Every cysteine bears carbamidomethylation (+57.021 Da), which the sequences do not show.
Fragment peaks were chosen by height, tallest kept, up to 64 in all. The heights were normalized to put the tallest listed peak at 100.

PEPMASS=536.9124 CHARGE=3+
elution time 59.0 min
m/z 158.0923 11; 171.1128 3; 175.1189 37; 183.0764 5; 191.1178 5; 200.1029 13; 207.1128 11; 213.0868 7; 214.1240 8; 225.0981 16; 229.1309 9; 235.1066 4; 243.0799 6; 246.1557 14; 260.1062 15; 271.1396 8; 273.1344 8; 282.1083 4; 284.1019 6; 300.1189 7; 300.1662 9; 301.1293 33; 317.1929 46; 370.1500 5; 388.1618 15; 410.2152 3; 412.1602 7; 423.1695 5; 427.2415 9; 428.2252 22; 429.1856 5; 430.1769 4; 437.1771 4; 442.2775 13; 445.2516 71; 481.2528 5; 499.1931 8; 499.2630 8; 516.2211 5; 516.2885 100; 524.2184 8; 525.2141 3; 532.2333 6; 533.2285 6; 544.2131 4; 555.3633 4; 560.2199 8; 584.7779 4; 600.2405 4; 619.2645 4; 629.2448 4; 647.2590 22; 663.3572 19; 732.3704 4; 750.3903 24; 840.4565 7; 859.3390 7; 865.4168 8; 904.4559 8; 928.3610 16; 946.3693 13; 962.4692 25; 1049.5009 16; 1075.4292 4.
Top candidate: MQYHSPDSFAQAAR (99%)
Molecular formula: C69H101N21O22S
Calculated mass: 1607.7151 Da
Intensity explained: 84%
Bond coverage: 12 of 13
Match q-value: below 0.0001
Taxon: Ruegeria pomeroyi
Order not fixed by the main ion series: M1-Q2
Identified fragments:
* 175.1189 = y1
* 246.1557 = y2
* 317.1929 = y3
* 445.2516 = y4
* 516.2885 = y5
* 663.3572 = y6
* 750.3903 = y7
* 865.4168 = y8
* 962.4692 = y9
* 1049.5009 = y10
* 260.1062 = b2
* 423.1695 = b3
* 647.2590 = b5
* 859.3390 = b7
* 430.1769 = b7²⁺
* 946.3693 = b8
* 158.0923 = y1-NH3
* 229.1309 = y2-NH3
* 300.1662 = y3-NH3
* 427.2415 = y4-H2O
* 428.2252 = y4-NH3
* 499.2630 = y5-NH3
* 584.7779 = y11-H2O²⁺
* 243.0799 = b2-NH3
* 629.2448 = b5-H2O
* 928.3610 = b8-H2O
* 1075.4292 = b9-H2O
* 619.2645 = a5
* 200.1029 = AQ internal
* 207.1128 = SF-CO internal
* 213.0868 = PD internal
* 225.0981 = HS internal
* 235.1066 = SF internal
* 271.1396 = AQA internal
* 273.1344 = YH-CO internal
* 282.1083 = SPD-H2O internal
* 300.1189 = SPD internal
* 301.1293 = YH internal
* 370.1500 = YHS-H2O internal
* 388.1618 = YHS internal
* 429.1856 = QYH internal
* 437.1771 = HSPD internal
* 516.2211 = QYHS internal

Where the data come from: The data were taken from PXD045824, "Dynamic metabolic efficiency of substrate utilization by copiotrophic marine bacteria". The study's record names Alteromonas macleodii and Ruegeria pomeroyi DSS-3. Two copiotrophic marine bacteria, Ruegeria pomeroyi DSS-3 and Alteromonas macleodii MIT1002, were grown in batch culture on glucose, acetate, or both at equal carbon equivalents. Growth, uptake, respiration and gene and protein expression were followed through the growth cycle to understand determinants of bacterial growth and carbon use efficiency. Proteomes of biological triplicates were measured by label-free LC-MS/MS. Sample conditions: strain: DSS-3; material: cells; medium: glucose + acetate. The peptides result from digestion with trypsin. Instrument = Orbitrap Fusion.